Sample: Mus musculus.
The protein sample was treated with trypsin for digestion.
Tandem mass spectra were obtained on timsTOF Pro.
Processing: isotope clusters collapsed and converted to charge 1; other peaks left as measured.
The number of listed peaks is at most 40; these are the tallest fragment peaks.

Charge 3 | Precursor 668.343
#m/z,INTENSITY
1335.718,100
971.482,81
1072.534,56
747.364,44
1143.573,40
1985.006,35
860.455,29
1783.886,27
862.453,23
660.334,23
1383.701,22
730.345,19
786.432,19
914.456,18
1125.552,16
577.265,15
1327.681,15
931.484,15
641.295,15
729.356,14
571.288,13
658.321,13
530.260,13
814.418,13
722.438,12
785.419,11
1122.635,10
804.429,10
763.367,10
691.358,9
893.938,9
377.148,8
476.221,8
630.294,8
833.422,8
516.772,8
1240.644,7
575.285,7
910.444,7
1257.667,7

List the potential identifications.
TVDNFVALATGEK[hydroxyisobutyryl]GFGYK (0.90)

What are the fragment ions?
* 377.148 = int. DNF
* 571.288 = y_5
* 577.265 = b_5
* 658.321 = b_6-18
* 729.356 = b_7-18
* 730.345 = b_7-17
* 747.364 = b_7
* 785.419 = y_6
* 860.455 = b_8
* 914.456 = y_7
* 931.484 = b_9
* 971.482 = y_8
* 1072.534 = y_9
* 1125.552 = y_10-18
* 1143.573 = y_10
* 1327.681 = y_12

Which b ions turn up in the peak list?
b5, b7, b8 and b9.